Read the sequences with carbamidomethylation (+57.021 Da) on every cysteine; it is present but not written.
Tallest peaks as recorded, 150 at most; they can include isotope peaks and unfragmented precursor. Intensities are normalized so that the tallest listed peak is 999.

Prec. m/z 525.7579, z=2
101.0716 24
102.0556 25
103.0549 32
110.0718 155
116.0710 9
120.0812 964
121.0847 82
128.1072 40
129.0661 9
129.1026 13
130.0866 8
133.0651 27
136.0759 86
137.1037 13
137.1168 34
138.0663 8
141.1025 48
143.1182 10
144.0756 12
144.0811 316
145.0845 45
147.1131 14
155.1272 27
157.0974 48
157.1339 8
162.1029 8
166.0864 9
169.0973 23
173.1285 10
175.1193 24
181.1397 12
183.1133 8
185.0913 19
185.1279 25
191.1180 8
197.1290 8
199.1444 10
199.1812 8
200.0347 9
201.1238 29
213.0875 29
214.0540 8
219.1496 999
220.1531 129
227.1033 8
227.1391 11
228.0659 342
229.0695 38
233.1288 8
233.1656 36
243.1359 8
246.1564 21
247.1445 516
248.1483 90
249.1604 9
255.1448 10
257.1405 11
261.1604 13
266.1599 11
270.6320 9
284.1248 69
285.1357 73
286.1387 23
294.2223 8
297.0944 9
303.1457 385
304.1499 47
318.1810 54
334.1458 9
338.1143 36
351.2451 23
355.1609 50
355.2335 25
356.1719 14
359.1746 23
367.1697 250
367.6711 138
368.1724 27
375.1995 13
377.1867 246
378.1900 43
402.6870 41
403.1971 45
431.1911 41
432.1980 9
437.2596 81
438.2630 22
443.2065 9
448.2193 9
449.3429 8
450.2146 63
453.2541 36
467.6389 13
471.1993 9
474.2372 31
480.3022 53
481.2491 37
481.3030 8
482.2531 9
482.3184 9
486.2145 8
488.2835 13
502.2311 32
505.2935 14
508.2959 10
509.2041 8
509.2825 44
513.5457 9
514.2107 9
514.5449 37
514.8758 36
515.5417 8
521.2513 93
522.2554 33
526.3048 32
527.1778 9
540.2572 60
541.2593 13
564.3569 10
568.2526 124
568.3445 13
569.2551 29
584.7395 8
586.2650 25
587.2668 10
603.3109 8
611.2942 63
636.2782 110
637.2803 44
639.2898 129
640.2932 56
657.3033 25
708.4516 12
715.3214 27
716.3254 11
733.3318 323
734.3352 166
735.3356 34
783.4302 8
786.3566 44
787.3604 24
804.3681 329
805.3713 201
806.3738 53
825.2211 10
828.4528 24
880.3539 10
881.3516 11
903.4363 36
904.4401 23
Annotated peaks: 166.0864 is y1; 303.1457 is y2; 450.2146 is y3; 521.2513 is y4; 636.2782 is y5; 733.3318 is y6; 367.1697 is y6^2+; 804.3681 is y7; 402.6870 is y7^2+; 903.4363 is y8; 247.1445 is b2; 318.1810 is b3; 285.1357 is y2-H2O; 715.3214 is y6-H2O; 786.3566 is y7-H2O; 219.1496 is a2; 141.1025 is internal-AP-CO; 169.0973 is internal-AP; 185.0913 is internal-PD-CO; 213.0875 is internal-PD; 284.1248 is internal-APD; 355.1609 is internal-APDA; 356.1719 is internal-AFH; 431.1911 is internal-PDAF; 471.1993 is internal-DAFH; 568.2526 is internal-PDAFH; 110.0718 is imm H; 120.0812 is imm F; 121.0847 is imm F 13C; 220.1531 is a2 13C; 248.1483 is b2 13C; 286.1387 is y2-H2O 13C; 304.1499 is y2 13C; 367.6711 is y6^2+ 13C; 368.1724 is y6^2+ 13C2; 432.1980 is internal-PDAF 13C; 522.2554 is y4 13C; 569.2551 is internal-PDAFH 13C; 637.2803 is y5 13C; 716.3254 is y6-H2O 13C; 734.3352 is y6 13C; 735.3356 is y6 13C2; 787.3604 is y7-H2O 13C; 805.3713 is y7 13C; 806.3738 is y7 13C2; 904.4401 is y8 13C
Leading candidate: FVAPDAFHF
Assignment confidence: 99%
Modified residues: none; Formula: C53H67N11O12; Monoisotopic mass: 1049.4971 Da; Precursor error: +4.0 ppm; Intensity explained: 66%; Species: Homo sapiens; Measured neutral mass: 1049.501 Da

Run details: The biological source of the sample is Homo sapiens. Experimental condition: strain: SH-SY5Y; material: cells; genotype: tetracycline-inducible TrkA expression, induced; treatment: NGF, unstimulated control (SILAC mix); method: Q Exactive, triple SILAC labelling; extract: TrkA interactome pull-down; silac time points: 0, 5, 10 min. Fragmentation by HCD.